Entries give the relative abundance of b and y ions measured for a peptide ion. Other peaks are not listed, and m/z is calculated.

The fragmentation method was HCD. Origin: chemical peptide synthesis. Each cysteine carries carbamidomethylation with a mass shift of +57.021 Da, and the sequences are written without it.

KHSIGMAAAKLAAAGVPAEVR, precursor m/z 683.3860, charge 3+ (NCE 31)
175.119 25% <y1>
266.161 30% <b2>
274.187 33% <y2>
286.164 6% <y5^2+>
353.193 8% <b3>
363.192 1% <b7^2+>
398.710 5% <b8^2+>
403.230 2% <y3>
434.229 5% <b9^2+>
466.277 9% <b4>
470.764 1% <y10^2+>
474.267 3% <y4>
498.276 13% <b10^2+>
523.299 3% <b5>
554.818 26% <b11^2+>
571.320 100% <y5>
590.337 25% <b12^2+>
591.354 13% <y12^2+>
625.856 18% <b13^2+>
626.872 8% <y13^2+>
654.339 8% <b6>
661.374 15% <b14^2+>
662.391 8% <y14^2+>
670.388 15% <y6>
689.885 7% <b15^2+>
697.909 2% <y15^2+>
727.410 92% <y7>
791.940 11% <y17^2+>
796.413 19% <b8>
798.447 74% <y8>
848.482 7% <y18^2+>
867.451 43% <b9>
869.484 84% <y9>
887.985 2% <b19^2+>
891.998 27% <y19^2+>
940.521 84% <y10>
960.528 8% <y20^2+>
995.545 6% <b10>
1053.605 32% <y11>
1179.667 1% <b12>
1181.700 6% <y12>
1252.737 3% <y13>

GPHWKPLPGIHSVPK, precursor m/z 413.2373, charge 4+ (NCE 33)
147.113 22% <y1>
155.081 26% <b2>
244.166 91% <y2>
272.822 2% <b7^3+>
278.833 4% <y8^3+>
284.166 14% <y5^2+>
292.140 44% <b3>
303.661 19% <b5^2+>
343.234 4% <y3>
348.878 6% <y10^3+>
352.187 12% <b6^2+>
369.219 6% <y7^2+>
407.561 5% <b11^3+>
408.729 24% <b7^2+>
417.745 100% <y8^2+>
430.266 16% <y4>
436.572 4% <b12^3+>
478.220 19% <b4>
485.767 4% <b9^2+>
499.289 5% <y13^3+>
542.309 7% <b10^2+>
567.325 11% <y5>
606.315 12% <b5>
610.838 2% <b11^2+>
654.354 4% <b12^2+>
737.430 13% <y7>
816.452 8% <b7>
834.483 23% <y8>

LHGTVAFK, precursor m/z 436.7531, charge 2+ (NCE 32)
147.113 84% <y1>
251.150 56% <b2>
294.181 27% <y2>
365.218 11% <y3>
380.211 100% <y7^2+>
409.219 9% <b4>
579.325 13% <b6>
622.356 53% <y6>
759.415 16% <y7>

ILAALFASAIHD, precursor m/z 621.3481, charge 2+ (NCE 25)
227.175 65% <b2>
271.104 23% <y2>
298.213 36% <b3>
369.250 54% <b4>
380.685 1% <y7^2+>
384.188 6% <y3>
437.227 3% <y8^2+>
455.225 11% <y4>
472.745 1% <y9^2+>
482.334 23% <b5>
508.264 3% <y10^2+>
542.257 25% <y5>
554.829 2% <b11^2+>
564.806 3% <y11^2+>
613.294 47% <y6>
629.402 10% <b6>
700.439 5% <b7>
760.362 100% <y7>
787.471 2% <b8>
858.508 2% <b9>
873.446 46% <y8>
944.484 35% <y9>
971.592 1% <b10>
1015.521 97% <y10>
1128.605 9% <y11>

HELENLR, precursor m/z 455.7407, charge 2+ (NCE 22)
175.119 6% <y1>
267.109 67% <b2>
380.193 6% <b3>
402.246 6% <y3>
509.235 4% <b4>
531.289 14% <y4>
623.278 3% <b5>
644.373 100% <y5>
736.362 6% <b6>
773.415 78% <y6>

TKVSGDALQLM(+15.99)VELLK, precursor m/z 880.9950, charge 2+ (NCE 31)
147.113 24% <y1>
230.150 100% <b2>
260.197 22% <y2>
329.218 64% <b3>
373.281 19% <y3>
416.250 7% <b4>
502.324 14% <y4>
588.299 18% <b6>
601.392 5% <y5>
630.337 4% <b12^2+>
659.336 17% <b7>
694.858 13% <b13^2+>
748.427 17% <y6>
751.400 4% <b14^2+>
772.420 16% <b8>
830.471 14% <y15^2+>
861.511 22% <y7>
900.479 16% <b9>
989.570 21% <y8>
1013.563 12% <b10>
1102.654 16% <y9>
1160.598 8% <b11>
1173.691 24% <y10>
1288.718 6% <y11>
1345.740 11% <y12>
1388.709 6% <b13>
1432.772 52% <y13>
1531.840 31% <y14>

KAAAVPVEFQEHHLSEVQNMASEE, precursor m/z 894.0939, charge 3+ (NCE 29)
148.060 25% <y1>
200.139 8% <b2>
271.176 10% <b3>
277.103 15% <y2>
342.214 16% <b4>
364.135 26% <y3>
435.172 12% <y4>
441.282 100% <b5>
566.213 7% <y5>
637.403 6% <b7>
654.341 3% <b12^2+>
680.256 3% <y6>
722.870 8% <b13^2+>
766.446 7% <b8>
779.412 19% <b14^2+>
808.314 3% <y7>
822.928 12% <b15^2+>
887.450 43% <b16^2+>
936.984 58% <b17^2+>
1001.013 45% <b18^2+>
1058.035 53% <b19^2+>
1120.500 5% <y19^2+>
1123.555 18% <b20^2+>
1159.073 17% <b21^2+>
1170.615 6% <b11>
1202.589 6% <b22^2+>
1276.590 3% <y23^2+>

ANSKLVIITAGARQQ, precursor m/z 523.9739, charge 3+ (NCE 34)
147.076 20% <y1>
186.087 5% <b2>
273.119 1% <b3>
275.135 2% <y2>
315.670 4% <y6^2+>
363.729 2% <b7^2+>
401.214 3% <b4>
431.236 9% <y3>
470.795 5% <b9^2+>
502.273 15% <y4>
514.298 12% <b5>
559.295 100% <y5>
613.367 35% <b6>
630.332 58% <y6>
726.451 53% <b7>
731.379 63% <y7>
839.535 9% <b8>
844.464 10% <y8>

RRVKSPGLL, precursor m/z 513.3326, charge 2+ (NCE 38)
132.102 24% <y1>
245.186 28% <y2>
270.690 14% <b4^2+>
362.732 12% <b6^2+>
391.243 100% <b7^2+>
399.260 54% <y4>
412.278 25% <b3>
447.785 88% <b8^2+>
486.292 10% <y5>
540.373 22% <b4>
781.479 37% <b7>
869.557 9% <y8>

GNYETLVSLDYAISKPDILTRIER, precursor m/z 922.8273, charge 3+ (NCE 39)
172.072 70% <b2>
175.119 91% <y1>
304.162 7% <y2>
335.135 32% <b3>
417.246 14% <y3>
450.785 18% <y7^2+>
556.825 20% <y9^2+>
565.225 7% <b5>
573.347 5% <y4>
620.872 16% <y10^2+>
664.388 21% <y11^2+>
674.394 6% <y5>
720.930 17% <y12^2+>
756.449 15% <y13^2+>
787.478 5% <y6>
837.981 100% <y14^2+>
895.494 16% <y15^2+>
900.562 45% <y7>
952.036 7% <y16^2+>
995.552 42% <y17^2+>
1015.589 3% <y8>
1045.086 33% <y18^2+>
1101.628 14% <y19^2+>
1112.642 36% <y9>
1152.152 16% <y20^2+>
1216.673 5% <y21^2+>
1240.737 7% <y10>
1440.853 4% <y12>

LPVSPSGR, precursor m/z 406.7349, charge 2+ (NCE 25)
175.119 1% <y1>
208.616 2% <y4^2+>
211.144 12% <b2>
232.140 1% <y2>
252.132 1% <y5^2+>
301.666 1% <y6^2+>
310.213 4% <b3>
319.172 1% <y3>
350.193 100% <y7^2+>
397.245 3% <b4>
416.225 17% <y4>
503.257 42% <y5>
602.326 35% <y6>
699.378 14% <y7>

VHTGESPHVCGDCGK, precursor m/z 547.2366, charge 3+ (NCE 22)
147.113 1% <y1>
237.135 37% <b2>
338.182 6% <b3>
364.165 7% <y3>
398.160 2% <y7^2+>
423.199 6% <b8^2+>
466.689 1% <y8^2+>
472.733 3% <b9^2+>
515.216 2% <y9^2+>
524.246 1% <b5>
536.213 2% <y5>
552.748 1% <b10^2+>
558.732 4% <y10^2+>
623.253 1% <y11^2+>
638.772 7% <b12^2+>
651.764 17% <y12^2+>
696.244 5% <y6>
702.288 100% <y13^2+>
718.788 1% <b13^2+>
747.298 1% <b14^2+>
770.817 1% <y14^2+>
795.312 3% <y7>
1029.424 1% <y9>

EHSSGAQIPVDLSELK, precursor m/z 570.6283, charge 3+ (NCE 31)
147.113 19% <y1>
260.197 25% <y2>
267.109 9% <b2>
285.119 4% <b6^2+>
349.149 8% <b7^2+>
354.141 4% <b3>
389.239 3% <y3>
441.173 1% <b4>
450.755 52% <y8^2+>
476.271 12% <y4>
498.194 5% <b5>
507.298 2% <y9^2+>
561.265 5% <b11^2+>
569.231 30% <b6>
589.356 9% <y5>
697.290 77% <b7>
704.383 30% <y6>
782.386 4% <b15^2+>
803.451 17% <y7>
810.374 16% <b8>
900.504 100% <y8>
1013.588 3% <y9>

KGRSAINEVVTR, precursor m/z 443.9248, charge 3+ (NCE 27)
175.119 28% <y1>
237.655 4% <y4^2+>
250.651 4% <b5^2+>
276.167 23% <y2>
307.193 21% <b6^2+>
359.198 6% <y6^2+>
364.214 14% <b7^2+>
375.235 100% <y3>
428.735 44% <b8^2+>
474.303 71% <y4>
478.270 17% <b9^2+>
500.294 10% <b5>
527.804 4% <b10^2+>
601.336 43% <y11^2+>
603.346 41% <y5>
613.378 15% <b6>
717.389 37% <y6>
727.421 11% <b7>
856.464 12% <b8>